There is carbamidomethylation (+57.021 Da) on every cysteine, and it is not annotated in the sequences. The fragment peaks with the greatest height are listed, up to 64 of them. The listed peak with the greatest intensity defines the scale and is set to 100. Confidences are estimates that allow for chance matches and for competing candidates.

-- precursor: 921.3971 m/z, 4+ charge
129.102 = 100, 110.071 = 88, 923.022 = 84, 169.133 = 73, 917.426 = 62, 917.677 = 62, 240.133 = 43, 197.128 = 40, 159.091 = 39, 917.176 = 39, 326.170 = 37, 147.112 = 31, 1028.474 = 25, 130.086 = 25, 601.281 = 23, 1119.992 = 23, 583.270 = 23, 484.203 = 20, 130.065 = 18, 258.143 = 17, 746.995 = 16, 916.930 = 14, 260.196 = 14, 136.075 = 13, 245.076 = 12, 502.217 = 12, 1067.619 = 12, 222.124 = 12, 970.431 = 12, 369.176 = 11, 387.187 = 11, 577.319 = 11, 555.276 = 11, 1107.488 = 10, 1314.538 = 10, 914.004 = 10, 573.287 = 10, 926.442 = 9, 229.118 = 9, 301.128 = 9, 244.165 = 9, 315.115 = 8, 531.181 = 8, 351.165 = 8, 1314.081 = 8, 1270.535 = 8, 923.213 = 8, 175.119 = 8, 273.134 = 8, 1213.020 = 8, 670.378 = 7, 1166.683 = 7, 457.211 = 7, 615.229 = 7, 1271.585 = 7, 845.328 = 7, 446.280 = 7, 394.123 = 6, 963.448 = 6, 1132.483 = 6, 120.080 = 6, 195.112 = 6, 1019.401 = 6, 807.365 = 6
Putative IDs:
1) EKEDVPVEMSNGEPGCHYFEQLHYN(+0.98)DMWLK	fairly confident
Mods: deamidation on N25; Monoisotopic mass: 3681.5851 Da; Mass error: -7.0 ppm; Share of listed intensity explained: 51%; Taxon: Homo sapiens; Measured neutral mass: 3681.559 Da; Stretches of unproven order: E1-K2, P6-E8, M9-N11, G12-E13, P14-L22, N25-D26
Peak assignments: H immonium = 110.07; F immonium = 120.08; y1-H2O = 129.10; y1-NH3 = 130.09; Y immonium = 136.08; y1 = 147.11; W immonium = 159.09; b2-H2O = 240.13; b2 = 258.14; y2 = 260.20; internal PVE = 326.17; b3-H2O = 369.18; b3 = 387.19; internal YN(+0.98)D = 394.12; y3 = 446.28; internal PVEM = 457.21; b4-H2O = 484.20; b4 = 502.22; internal HYN(+0.98)D = 531.18; a5 = 573.29; y4 = 577.32; b5-H2O = 583.27; b5 = 601.28; internal PGCHY = 615.23; y17+++ = 747.00; y6 = 807.37; b8 = 926.44; y7 = 970.43; y8 = 1107.49; y17++ = 1119.99; y19++ = 1213.02

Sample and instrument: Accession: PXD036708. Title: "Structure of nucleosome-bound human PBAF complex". Sample species: Homo sapiens. Recorded for this sample: strain: Expi293F; material: purified recombinant PBAF complex bound to acetylated nucleosome; treatment: DSS cross-linking with ADP-BeF3. Digestion enzyme: trypsin. Fragmentation was carried out by HCD, with Q Exactive as the instrument.